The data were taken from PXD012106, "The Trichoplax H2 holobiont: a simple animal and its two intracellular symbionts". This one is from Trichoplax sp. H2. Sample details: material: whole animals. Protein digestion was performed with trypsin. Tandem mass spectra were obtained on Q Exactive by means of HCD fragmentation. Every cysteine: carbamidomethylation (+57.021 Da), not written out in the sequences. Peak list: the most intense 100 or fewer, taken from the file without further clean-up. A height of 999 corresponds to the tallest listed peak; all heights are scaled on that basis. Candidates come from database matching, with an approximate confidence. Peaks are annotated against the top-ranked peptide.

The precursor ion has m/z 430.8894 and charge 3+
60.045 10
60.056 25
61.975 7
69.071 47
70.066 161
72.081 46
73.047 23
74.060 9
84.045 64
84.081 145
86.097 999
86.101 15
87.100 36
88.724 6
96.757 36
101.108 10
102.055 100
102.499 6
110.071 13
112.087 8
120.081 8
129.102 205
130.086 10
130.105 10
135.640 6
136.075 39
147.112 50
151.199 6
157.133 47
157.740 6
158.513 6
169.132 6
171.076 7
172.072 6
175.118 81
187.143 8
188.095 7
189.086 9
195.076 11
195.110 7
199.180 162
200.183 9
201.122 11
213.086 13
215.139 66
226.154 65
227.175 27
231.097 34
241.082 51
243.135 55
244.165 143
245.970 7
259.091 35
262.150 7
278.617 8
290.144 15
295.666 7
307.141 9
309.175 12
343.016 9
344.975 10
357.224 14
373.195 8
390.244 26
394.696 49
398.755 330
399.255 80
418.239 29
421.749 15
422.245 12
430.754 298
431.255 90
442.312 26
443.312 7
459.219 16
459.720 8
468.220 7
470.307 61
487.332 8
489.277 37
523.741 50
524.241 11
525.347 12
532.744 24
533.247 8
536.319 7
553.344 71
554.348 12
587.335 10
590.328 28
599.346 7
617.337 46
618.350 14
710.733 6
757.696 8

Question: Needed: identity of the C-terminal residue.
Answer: Arginine (R).

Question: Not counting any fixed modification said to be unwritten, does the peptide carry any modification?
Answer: Modifications to report: none.

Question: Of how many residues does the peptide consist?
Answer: The peptide has 11 residues.

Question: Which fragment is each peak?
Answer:
y1: 175.118
y2: 290.144
y3: 418.239
y4: 489.277
y5: 590.328
y5(2+): 295.666
y8(2+): 468.220
y9(2+): 532.744
b2: 227.175
y7-H2O(2+): 394.696
y8-H2O(2+): 459.219
y9-H2O(2+): 523.741
a2: 199.180
ST-H2O internal: 171.076
ST internal: 189.086
LE-CO internal: 215.139
EE-CO internal: 231.097
EE-H2O internal: 241.082
LE internal: 243.135
EE internal: 259.091
Imm-S: 60.045
Imm-T: 74.060
Imm-E-H2O: 84.045
Imm-K-NH3: 84.081
Imm-L/I: 86.097
Imm-K: 101.108
Imm-E: 102.055
Imm-R-NH3: 112.087
Imm-L/I+i: 87.100
a2+i: 200.183
y8-H2O(2+)+i: 459.720
y9-H2O(2+)+i: 524.241
y9(2+)+i: 533.247

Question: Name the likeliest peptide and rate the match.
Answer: ILEEESTAKDR (99%)

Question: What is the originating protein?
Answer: Uncharacterized protein (TRIADDRAFT_62630, B3SED8, Trichoplax adhaerens), residues 690 to 700.

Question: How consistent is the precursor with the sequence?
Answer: From the calculated m/z, 430.8894, an error of 0.0 ppm follows.

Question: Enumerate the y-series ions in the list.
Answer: y1, y2, y3, y4, y5, y8 and y9.